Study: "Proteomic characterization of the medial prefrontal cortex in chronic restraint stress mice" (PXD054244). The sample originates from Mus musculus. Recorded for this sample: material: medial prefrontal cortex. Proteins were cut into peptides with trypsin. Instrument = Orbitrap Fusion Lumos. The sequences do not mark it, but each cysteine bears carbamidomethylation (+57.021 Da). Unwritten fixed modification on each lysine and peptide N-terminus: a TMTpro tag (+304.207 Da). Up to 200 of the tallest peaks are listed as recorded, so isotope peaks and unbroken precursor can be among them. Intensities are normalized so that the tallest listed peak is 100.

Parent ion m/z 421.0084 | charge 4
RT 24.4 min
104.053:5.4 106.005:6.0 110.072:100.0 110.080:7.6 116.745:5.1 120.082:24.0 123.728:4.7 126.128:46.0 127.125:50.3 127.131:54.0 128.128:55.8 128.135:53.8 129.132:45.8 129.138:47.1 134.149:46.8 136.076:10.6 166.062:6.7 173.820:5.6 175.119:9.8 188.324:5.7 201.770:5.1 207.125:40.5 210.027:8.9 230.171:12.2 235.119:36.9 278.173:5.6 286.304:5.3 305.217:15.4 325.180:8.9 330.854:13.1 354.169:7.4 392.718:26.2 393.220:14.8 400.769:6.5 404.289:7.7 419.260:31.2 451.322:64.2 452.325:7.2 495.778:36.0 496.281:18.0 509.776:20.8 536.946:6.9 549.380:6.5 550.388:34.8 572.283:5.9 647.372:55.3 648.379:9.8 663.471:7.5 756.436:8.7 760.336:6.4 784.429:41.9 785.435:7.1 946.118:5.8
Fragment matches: 451.322 (y1 +K); 550.388 (y2 +V); 663.471 (y3 +I); 400.769 (y4++ +H); 419.260 (b1 +N); 647.372 (b3 +LD); 784.429 (b4 +H); 392.718 (b4++); 509.776 (b6++ +PH); 756.436 (a4); 207.125 (int(HP-CO)); 235.119 (int(HP)); 110.072 (imm(H)); 305.217 (whole tag); 126.128 (reporter ion); 127.125 (reporter ion); 127.131 (reporter ion); 128.128 (reporter ion); 128.135 (reporter ion); 129.132 (reporter ion); 129.138 (reporter ion); 134.149 (reporter ion); 393.220 (b4++ isotope); 452.325 (y1 isotope); 648.379 (b3 isotope); 785.435 (b4 isotope)
ID: NLDHPHIVK
Chance of being right: 99%
Formula: C64[13C]14H127N17[15N]4O19
Calculated mass: 1679.9968 Da
Precursor mass error: +4.6 ppm
Precursor neutral mass: 1680.004 Da
Stretches of unproven order: L2-D3